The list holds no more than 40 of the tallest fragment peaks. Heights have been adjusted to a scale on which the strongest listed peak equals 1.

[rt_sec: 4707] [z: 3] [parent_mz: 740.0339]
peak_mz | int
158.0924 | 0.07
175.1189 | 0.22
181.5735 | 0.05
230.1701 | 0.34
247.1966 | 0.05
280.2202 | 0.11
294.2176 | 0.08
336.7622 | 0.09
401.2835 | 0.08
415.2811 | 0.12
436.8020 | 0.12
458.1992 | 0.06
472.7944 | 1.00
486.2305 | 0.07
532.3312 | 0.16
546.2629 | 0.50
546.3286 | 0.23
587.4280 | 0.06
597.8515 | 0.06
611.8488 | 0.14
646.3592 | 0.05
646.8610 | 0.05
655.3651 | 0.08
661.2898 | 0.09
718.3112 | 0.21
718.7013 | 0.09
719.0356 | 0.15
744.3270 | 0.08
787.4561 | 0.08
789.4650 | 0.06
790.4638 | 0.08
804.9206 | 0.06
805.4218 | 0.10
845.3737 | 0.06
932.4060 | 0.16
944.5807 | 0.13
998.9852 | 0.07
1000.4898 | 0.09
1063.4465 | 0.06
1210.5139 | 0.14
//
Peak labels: [(472.7944, "b4(2+)"), (546.2629, "y5"), (230.1701, "whole tag"), (546.3286, "b5(2+)"), (175.1189, "y1"), (932.4060, "y9-CH4SO"), (719.0356, "precursor-CH4SO(3+) 13C"), (1210.5139, "y11-CH4SO"), (611.8488, "b6(2+)"), (944.5807, "b4"), (415.2811, "b3(2+)"), (661.2898, "y6"), (718.7013, "precursor-CH4SO(3+)"), (744.3270, "y7-CH4SO"), (294.2176, "b1(2+)"), (655.3651, "b7(2+)"), (158.0924, "y1-NH3"), (845.3737, "y8-CH4SO"), (1063.4465, "y10-CH4SO"), (458.1992, "y4-NH3"), (587.4280, "b1"), (646.8610, "b7-H2O(2+) 13C"), (646.3592, "b7-H2O(2+)")]
Candidates, best first:
#1 [TMT6plex]-K[TMT6plex]LEDFMSTM[Oxidation]DANGER, 98%
Modified residues: a TMT 6/10/11-plex tag on the N-terminus, a TMT 6/10/11-plex tag on K1 and oxidation on M9
Monoisotopic mass: 2217.0811 Da
Precursor mass error: -0.6 ppm
Share of listed intensity explained: 72%
Bond coverage: 9 of 14
Protein's organism: Mus musculus

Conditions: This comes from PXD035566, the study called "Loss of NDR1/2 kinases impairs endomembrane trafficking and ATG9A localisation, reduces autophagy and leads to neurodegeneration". The sample originates from Mus musculus. The study asks how loss of the kinases NDR1 and NDR2 in neurons affects brain proteostasis, endocytosis and autophagy. Hippocampi from five neuron-specific Ndr1/2 double knockout mice and five control littermates at postnatal day 20 were TMT 10-plex labelled and analysed for total proteome and phosphoproteome. Only two runs are deposited: one high-pH fraction of the total proteome acquired with two fragmentation methods. Conditions of this sample: strain: C57BL/6J background; material: hippocampus; time: postnatal day 20; extract: total proteome (phospho-enrichment flow-through), high-pH reversed-phase fraction; tmt mix: 5 control and 5 Ndr1/2 double knockout hippocampi; fraction: high-pH fraction 4. Enzyme used for proteolysis: trypsin. Precursors were fragmented using HCD; instrument: Orbitrap Eclipse.